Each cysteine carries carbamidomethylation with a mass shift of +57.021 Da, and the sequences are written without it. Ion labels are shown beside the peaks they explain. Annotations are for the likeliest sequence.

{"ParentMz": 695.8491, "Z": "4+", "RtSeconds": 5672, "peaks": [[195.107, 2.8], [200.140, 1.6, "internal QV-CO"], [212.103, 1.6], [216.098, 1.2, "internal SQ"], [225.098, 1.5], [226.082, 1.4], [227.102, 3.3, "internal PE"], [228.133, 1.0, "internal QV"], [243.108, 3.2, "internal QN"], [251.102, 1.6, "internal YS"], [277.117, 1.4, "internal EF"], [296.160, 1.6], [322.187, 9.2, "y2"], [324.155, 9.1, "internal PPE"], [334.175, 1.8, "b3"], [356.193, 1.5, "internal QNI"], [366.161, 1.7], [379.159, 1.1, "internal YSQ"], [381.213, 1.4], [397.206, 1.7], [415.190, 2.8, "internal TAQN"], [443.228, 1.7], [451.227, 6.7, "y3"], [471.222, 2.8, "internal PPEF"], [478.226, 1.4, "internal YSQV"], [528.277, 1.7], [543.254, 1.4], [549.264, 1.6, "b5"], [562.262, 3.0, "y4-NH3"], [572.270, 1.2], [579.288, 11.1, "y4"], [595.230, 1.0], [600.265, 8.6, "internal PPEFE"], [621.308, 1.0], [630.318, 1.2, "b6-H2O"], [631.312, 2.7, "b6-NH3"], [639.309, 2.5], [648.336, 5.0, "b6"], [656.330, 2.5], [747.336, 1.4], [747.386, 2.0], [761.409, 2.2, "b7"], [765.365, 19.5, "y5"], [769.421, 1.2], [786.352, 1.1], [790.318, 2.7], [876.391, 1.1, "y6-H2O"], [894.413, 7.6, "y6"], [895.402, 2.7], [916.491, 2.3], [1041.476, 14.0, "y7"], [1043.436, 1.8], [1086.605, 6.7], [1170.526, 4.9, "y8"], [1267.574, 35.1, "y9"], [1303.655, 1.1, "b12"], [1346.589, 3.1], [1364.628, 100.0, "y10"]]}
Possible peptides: {"GLYSQVLQTAQNIPPEFEWQEFR": "confident"}
Elemental formula: C128H186N32O38
Theoretical neutral mass: 2779.3606 Da
Precursor mass error: +2.4 ppm
Explained intensity: 84%
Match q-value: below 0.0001
Source protein: PH domain-containing protein (SMACR_06313, A0A8S9A2Y7)
Position in protein: 251-273
Species: Sordaria macrospora
Neutral mass: 2779.367 Da

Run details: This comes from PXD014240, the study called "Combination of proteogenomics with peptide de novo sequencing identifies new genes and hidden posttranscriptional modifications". Material from Sordaria macrospora was analysed. Digested with trypsin.